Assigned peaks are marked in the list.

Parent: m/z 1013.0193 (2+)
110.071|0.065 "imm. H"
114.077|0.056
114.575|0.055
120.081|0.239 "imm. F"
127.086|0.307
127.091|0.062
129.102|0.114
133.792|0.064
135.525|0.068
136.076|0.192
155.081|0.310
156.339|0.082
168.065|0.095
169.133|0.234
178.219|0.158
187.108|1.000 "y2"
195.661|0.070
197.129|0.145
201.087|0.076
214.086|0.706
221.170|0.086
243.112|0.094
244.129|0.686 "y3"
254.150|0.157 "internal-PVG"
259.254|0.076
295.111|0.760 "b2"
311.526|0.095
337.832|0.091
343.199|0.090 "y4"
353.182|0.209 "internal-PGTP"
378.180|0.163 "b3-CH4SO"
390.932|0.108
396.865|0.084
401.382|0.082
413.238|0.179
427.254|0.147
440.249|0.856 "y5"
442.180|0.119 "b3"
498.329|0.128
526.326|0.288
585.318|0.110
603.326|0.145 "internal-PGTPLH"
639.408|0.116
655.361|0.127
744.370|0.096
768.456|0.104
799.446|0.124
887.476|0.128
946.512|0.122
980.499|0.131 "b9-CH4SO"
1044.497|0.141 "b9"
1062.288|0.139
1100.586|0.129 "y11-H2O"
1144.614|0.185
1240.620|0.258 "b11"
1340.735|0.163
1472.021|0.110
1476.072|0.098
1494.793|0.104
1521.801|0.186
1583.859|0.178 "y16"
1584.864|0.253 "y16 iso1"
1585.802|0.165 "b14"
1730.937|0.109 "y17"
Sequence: FM(ox)FPGTPLHPVPTFPVGPA
Assignment confidence: high
Modified residues: oxidation on M2
Elemental formula: C99H141N21O23S
Monoisotopic mass: 2024.0230 Da
Error: +0.5 ppm
Protein match: Muscleblind-like protein 2 (MBNL2, Q5VZF2)
Residues whose order the peaks leave open: F1-M2, P4-H9, P10-V11, P12-F14, P18-A19

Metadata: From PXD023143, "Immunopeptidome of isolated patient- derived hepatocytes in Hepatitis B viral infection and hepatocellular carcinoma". The sample under study is from Homo sapiens. Sample details: extract: HLA-I bound peptides (immunoprecipitation). No protease was added before measurement. Fragment spectra were generated by HCD and measured on Orbitrap Fusion Lumos.